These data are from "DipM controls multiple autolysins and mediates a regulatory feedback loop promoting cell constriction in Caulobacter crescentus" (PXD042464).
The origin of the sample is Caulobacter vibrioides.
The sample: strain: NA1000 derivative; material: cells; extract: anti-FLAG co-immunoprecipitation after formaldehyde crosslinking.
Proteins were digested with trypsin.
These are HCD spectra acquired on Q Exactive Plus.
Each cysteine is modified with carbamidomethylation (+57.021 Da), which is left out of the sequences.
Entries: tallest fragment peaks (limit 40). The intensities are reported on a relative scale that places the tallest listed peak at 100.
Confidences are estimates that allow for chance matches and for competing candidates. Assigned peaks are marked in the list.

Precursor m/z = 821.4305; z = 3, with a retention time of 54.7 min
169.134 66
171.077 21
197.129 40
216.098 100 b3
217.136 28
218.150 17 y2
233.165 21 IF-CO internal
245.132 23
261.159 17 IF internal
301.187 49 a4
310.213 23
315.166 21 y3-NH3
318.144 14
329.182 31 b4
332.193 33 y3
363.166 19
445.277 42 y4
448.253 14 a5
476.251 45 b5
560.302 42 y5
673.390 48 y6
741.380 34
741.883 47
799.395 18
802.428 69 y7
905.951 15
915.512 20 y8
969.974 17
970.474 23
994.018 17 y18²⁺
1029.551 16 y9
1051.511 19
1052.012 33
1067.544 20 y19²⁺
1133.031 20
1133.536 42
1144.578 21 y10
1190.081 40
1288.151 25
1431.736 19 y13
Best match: SGAIFIADKQSSLDNLEIDLNAK [99%]
Molecular formula: C107H176N28O38
Calculated monoisotopic mass: 2461.2700 Da
Precursor error: -0.1 ppm
Backbone bonds with an ion: 13 of 22
Taxon: Caulobacter vibrioides
Measured neutral mass: 2461.270 Da